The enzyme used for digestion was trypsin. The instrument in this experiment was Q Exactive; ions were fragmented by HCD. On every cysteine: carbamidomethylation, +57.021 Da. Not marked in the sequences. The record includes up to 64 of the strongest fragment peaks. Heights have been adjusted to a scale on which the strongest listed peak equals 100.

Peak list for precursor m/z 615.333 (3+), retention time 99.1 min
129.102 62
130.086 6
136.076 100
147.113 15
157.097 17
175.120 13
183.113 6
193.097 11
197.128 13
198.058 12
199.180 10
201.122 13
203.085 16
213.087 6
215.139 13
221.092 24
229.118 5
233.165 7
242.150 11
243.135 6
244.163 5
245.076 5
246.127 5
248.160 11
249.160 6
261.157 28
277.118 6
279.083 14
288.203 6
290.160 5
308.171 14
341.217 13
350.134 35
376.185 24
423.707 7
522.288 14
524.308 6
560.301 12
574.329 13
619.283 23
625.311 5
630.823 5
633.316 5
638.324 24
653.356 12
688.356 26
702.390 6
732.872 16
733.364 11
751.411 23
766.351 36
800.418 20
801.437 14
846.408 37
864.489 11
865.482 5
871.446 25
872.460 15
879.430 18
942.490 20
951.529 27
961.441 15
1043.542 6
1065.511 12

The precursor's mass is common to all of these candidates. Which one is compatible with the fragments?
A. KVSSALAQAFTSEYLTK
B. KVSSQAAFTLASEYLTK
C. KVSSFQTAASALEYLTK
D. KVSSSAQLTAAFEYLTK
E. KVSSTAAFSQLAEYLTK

The answer is D, KVSSSAQLTAAFEYLTK. Series b and y, matched ions: 4 for A, 4 for B, 4 for C, 11 for D and 5 for E.

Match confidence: 0.99
Ion assignments:
ion	m/z
y1-H2O	129.102
y1-NH3	130.086
imm Y	136.076
y1	147.113
y2	248.160
y4	524.308
b6	560.301
y5	653.356
b7	688.356
b14-H2O++	733.364
y6	800.418
b8	801.437
y7	871.446
y8	942.490
y9	1043.542